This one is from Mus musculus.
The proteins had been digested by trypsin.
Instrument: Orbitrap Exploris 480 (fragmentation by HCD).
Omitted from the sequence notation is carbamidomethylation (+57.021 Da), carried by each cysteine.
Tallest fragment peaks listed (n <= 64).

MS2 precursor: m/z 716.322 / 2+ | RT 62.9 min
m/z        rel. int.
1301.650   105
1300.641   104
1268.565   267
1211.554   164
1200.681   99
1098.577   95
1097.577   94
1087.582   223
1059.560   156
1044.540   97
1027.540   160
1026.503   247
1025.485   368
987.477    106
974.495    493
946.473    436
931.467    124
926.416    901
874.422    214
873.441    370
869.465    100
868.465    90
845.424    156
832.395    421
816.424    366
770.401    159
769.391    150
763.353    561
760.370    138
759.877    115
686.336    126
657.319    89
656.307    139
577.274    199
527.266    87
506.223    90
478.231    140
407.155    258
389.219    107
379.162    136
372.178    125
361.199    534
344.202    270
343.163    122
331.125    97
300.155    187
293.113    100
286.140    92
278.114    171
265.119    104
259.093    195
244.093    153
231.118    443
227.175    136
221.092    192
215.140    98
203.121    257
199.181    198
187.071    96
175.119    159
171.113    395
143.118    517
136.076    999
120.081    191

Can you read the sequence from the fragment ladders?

Neutral mass 1430.629 Da (precursor m/z 716.322, 2+).

Starting from water plus a proton (19.018), the y series reads from the C-terminus:
y1 175.119: +156.101 = R
y2 361.199: +186.080 = W
y4 577.274: +216.075 = a gap that may be D + T, or E + S (this step gives no order)
y5 763.353: +186.079 = W
y6 926.416: +163.063 = Y
y7 1025.485: +99.069 = V
y 1211.554: +186.069 = a gap that may be W, or A + D, or E + G (this step gives no order)
y 1268.565: +57.011 = G
Between the last y ion and the whole peptide (MH+): 163.07 = Y

b series, read from the N-terminus, starting from a proton (1.007):
b2 221.092: +220.085 = a gap that may be G + Y (this step gives no order)
b3 278.114: +57.022 = G
b4 407.155: +129.041 = E
b5 506.223: +99.068 = V

Reading, N- to C-terminus: YGGEVYW<216.075>WR (unresolved stretches are given as masses).

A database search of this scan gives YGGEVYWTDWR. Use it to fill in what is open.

216.075 = TD (calculated 216.075)
Peptide mass: 1430.626 Da (calculated).

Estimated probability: 99%
Labelled peaks: y1 175.119; y2 361.199; y4 577.274; y5 763.353; y6 926.416; y7 1025.485; y9 1211.554; y10 1268.565; b2 221.092; b3 278.114; b4 407.155; b5 506.223; a4 379.162; a5 478.231; GGE internal 244.093; GEV internal 286.140; GGEV internal 343.163; Y immonium 136.076